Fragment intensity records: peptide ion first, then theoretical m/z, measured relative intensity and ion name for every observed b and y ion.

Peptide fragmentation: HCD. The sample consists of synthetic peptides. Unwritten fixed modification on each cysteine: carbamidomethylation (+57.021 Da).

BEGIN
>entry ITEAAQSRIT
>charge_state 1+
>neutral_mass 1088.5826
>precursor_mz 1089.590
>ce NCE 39
215.14 : 69 "b2" / 233.15 : 9 "y2" / 344.18 : 63 "b3" / 389.25 : 18 "y3" / 415.22 : 79 "b4" /
476.28 : 22 "y4" / 486.26 : 46 "b5" / 604.34 : 10 "y5" / 614.31 : 12 "b6" / 675.38 : 11 "y6" /
701.35 : 6 "b7" / 746.42 : 71 "y7" / 857.45 : 100 "b8" / 875.46 : 33 "y8" / 970.53 : 12 "b9"
END

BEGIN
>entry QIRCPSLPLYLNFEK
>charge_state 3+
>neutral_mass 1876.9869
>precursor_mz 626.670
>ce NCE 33
147.11 : 30 "y1" / 242.15 : 7 "b2" / 276.16 : 8 "y2" / 328.17 : 3 "b5²⁺" / 371.69 : 16 "b6²⁺" /
398.25 : 5 "b3" / 423.22 : 13 "y3" / 428.23 : 7 "b7²⁺" / 476.76 : 6 "b8²⁺" / 512.28 : 52 "y8²⁺" /
537.27 : 31 "y4" / 558.28 : 14 "b4" / 650.35 : 34 "y5" / 655.33 : 4 "b5" / 742.37 : 56 "b6" /
813.41 : 94 "y6" / 818.93 : 4 "y13²⁺" / 855.45 : 89 "b7" / 926.50 : 43 "y7" / 1023.55 : 100 "y8" /
1065.59 : 5 "b9"
END

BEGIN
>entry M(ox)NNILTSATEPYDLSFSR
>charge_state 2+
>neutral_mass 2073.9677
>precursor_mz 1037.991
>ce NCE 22
175.12 : 3 "y1" / 262.09 : 14 "b2" / 262.15 : 7 "y2" / 376.13 : 19 "b3" / 409.22 : 8 "y3" /
489.21 : 71 "b4" / 496.25 : 18 "y4" / 602.30 : 32 "b5" / 609.34 : 11 "y5" / 703.34 : 17 "b6" /
724.36 : 7 "y6" / 790.38 : 6 "b7" / 861.41 : 10 "b8" / 887.43 : 1 "y7" / 907.45 : 6 "y16²⁺" /
962.46 : 8 "b9" / 984.48 : 100 "y8" / 1091.50 : 21 "b10" / 1113.52 : 24 "y9" / 1214.57 : 37 "y10" /
1285.61 : 25 "y11" / 1351.62 : 2 "b12" / 1372.64 : 41 "y12" / 1466.65 : 2 "b13" / 1473.69 : 50 "y13" /
1579.73 : 3 "b14" / 1586.77 : 37 "y14" / 1699.85 : 5 "y15" / 1813.90 : 2 "y16"
END

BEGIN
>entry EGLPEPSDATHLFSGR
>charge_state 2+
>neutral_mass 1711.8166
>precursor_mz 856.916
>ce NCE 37
175.12 : 8 "y1" / 187.07 : 20 "b2" / 232.14 : 5 "y2" / 319.17 : 10 "y3" / 466.24 : 24 "y4" /
502.25 : 5 "y9²⁺" / 545.77 : 6 "y10²⁺" / 579.32 : 21 "y5" / 594.29 : 51 "y11²⁺" / 716.38 : 24 "y6" /
817.43 : 21 "y7" / 888.47 : 37 "y8" / 1003.50 : 11 "y9" / 1090.53 : 18 "y10" / 1187.58 : 100 "y11" /
1316.62 : 7 "y12" / 1413.68 : 22 "y13"
END

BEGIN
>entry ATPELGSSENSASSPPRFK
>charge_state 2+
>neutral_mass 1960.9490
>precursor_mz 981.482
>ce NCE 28
173.09 : 1 "b2" / 399.19 : 4 "b4" / 512.27 : 4 "b5" / 547.34 : 1 "y4" / 569.29 : 2 "b6" /
644.39 : 18 "y5" / 656.33 : 2 "b7" / 725.85 : 4 "y14²⁺" / 731.42 : 5 "y6" / 782.39 : 9 "y15²⁺" /
818.45 : 5 "y7" / 872.40 : 1 "b9" / 889.49 : 2 "y8" / 895.44 : 100 "y17²⁺" / 945.96 : 4 "y18²⁺" /
976.52 : 3 "y9" / 1090.56 : 4 "y10" / 1219.61 : 3 "y11" / 1306.64 : 3 "y12" / 1318.58 : 2 "b14" /
1393.67 : 3 "y13" / 1450.69 : 10 "y14" / 1563.78 : 2 "y15"
END

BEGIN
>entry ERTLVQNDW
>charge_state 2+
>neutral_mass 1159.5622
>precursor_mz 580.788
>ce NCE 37
205.10 : 56 "y1" / 286.15 : 14 "b2" / 320.12 : 30 "y2" / 387.20 : 23 "b3" / 500.28 : 65 "b4" /
599.35 : 100 "b5" / 727.41 : 53 "b6" / 841.45 : 26 "b7" / 956.48 : 77 "b8"
END

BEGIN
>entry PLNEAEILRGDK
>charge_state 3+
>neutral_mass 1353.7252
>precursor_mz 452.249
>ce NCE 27
147.11 : 8 "y1" / 211.14 : 19 "b2" / 294.68 : 1 "y5²⁺" / 319.16 : 3 "y3" / 325.19 : 6 "b3" /
351.22 : 8 "y6²⁺" / 415.74 : 2 "y7²⁺" / 451.26 : 15 "y8²⁺" / 454.23 : 10 "b4" / 475.26 : 5 "y4" /
515.78 : 13 "y9²⁺" / 525.27 : 5 "b5" / 572.80 : 100 "y10²⁺" / 588.35 : 14 "y5" / 604.82 : 11 "b11²⁺" /
629.34 : 74 "y11²⁺" / 654.31 : 6 "b6" / 701.43 : 11 "y6" / 830.47 : 10 "y7" / 901.51 : 13 "y8" /
1030.55 : 3 "y9"
END

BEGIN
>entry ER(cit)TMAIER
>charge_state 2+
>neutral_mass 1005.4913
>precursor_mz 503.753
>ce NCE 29
175.12 : 12 "y1" / 287.14 : 7 "b2" / 304.16 : 29 "y2" / 310.17 : 6 "y5²⁺" / 360.69 : 6 "y6²⁺" /
388.18 : 3 "b3" / 417.25 : 44 "y3" / 488.28 : 94 "y4" / 619.32 : 43 "y5" / 703.34 : 1 "b6" /
720.37 : 100 "y6"
END

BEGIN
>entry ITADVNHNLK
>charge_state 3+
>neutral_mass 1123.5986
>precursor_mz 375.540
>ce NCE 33
147.11 : 100 "y1" / 215.14 : 11 "b2" / 260.20 : 30 "y2" / 362.71 : 13 "y6²⁺" / 374.24 : 24 "y3" /
420.22 : 11 "y7²⁺" / 455.74 : 14 "y8²⁺" / 511.30 : 19 "y4" / 625.34 : 28 "y5" / 724.41 : 16 "y6" /
839.44 : 27 "y7" / 910.47 : 5 "y8"
END

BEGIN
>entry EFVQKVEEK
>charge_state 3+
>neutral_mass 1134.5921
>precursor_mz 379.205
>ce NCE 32
147.11 : 100 "y1" / 276.16 : 55 "y2" / 316.68 : 14 "y5²⁺" / 380.71 : 9 "y6²⁺" / 405.20 : 38 "y3" /
430.25 : 21 "y7²⁺" / 495.25 : 17 "b8²⁺" / 503.78 : 8 "y8²⁺" / 504.27 : 89 "y4" / 632.36 : 65 "y5" /
731.41 : 9 "b6" / 760.42 : 11 "y6"
END